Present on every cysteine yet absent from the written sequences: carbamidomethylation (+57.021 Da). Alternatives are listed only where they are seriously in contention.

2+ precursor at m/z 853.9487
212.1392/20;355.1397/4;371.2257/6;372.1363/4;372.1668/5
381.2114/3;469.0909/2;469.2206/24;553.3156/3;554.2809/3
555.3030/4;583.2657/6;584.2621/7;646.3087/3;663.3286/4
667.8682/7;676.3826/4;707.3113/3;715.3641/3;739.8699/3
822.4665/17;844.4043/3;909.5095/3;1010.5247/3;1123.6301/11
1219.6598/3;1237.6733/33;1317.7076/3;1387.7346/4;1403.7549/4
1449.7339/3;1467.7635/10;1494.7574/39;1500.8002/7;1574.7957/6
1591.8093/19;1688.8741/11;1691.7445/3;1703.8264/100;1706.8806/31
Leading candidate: KLEPSGPISTINPCPP
Confidence: 90%
Mods: only the fixed ones
Molecular formula: C75H123N19O24S
Precursor error: +7.0 ppm
Bonds covered: 9 of 15
Measured neutral mass: 1705.883 Da
Peptide ends: one end was not made by the enzyme
Order taken from the database: K1-E3, P4-S5, G6-I8, T10-I11
Fragment ions: 371.2257: b3 | 555.3030: b5 | 822.4665: b8 | 909.5095: b9 | 1123.6301: b11 | 1237.6733: b12 | 667.8682: b13²⁺ | 1494.7574: b14 | 1591.8093: b15 | 355.1397: y3-H2O | 553.3156: b11-H2O²⁺ | 1219.6598: b12-H2O | 1317.7076: b13-NH3 | 1574.7957: b15-NH3 | 1706.8806: precursor

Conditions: This one is from Rattus norvegicus. Peptides were produced with trypsin as the protease. The mass spectrometer was timsTOF Pro. Peaks come from MaxQuant's processed lists, in which most multiply charged fragments are given as 1+.